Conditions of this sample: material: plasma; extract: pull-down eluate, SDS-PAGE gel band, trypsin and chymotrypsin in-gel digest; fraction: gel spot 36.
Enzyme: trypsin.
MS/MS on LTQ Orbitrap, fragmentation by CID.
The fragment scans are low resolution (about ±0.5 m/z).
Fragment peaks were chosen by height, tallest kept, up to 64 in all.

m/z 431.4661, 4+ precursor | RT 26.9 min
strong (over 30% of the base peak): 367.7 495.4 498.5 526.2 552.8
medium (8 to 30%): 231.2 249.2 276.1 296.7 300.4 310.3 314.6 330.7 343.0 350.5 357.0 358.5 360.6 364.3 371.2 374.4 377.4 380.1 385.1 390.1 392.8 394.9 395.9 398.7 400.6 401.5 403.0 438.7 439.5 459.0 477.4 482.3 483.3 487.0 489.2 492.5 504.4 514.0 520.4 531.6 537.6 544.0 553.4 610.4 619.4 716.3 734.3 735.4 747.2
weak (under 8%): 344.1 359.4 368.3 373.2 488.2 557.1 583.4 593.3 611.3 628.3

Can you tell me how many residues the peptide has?
Length: 15 residues.

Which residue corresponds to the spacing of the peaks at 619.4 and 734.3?
Delta = 114.9; match: aspartate (D) (residue mass 115.0).

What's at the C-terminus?
Leucine or isoleucine, i.e. L/I.

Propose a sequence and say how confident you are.
FKLDDDLEHQGGHVL
Confidence: 99%

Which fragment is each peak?
495.4 y9²⁺
498.5 b13³⁺
526.2 y14³⁺
367.7 b6²⁺
552.8 y10²⁺
734.3 b6
374.4 y7²⁺
610.4 y6 or y11²⁺
438.7 y8²⁺
310.3 b5²⁺
482.3 y5
735.4 b6 13C
619.4 b5
504.4 b4
231.2 y2
276.1 b2
371.2 b3-H2O
593.3 y6-NH3
368.3 y3

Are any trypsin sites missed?
1, located after K2.

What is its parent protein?
Kininogen-1 (KNG1, P01042), residues 477 to 491.

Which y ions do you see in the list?
y2, y3, y5, y7, y8, y9, y10 and y14.

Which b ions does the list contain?
b2, b4, b5, b6 and b13.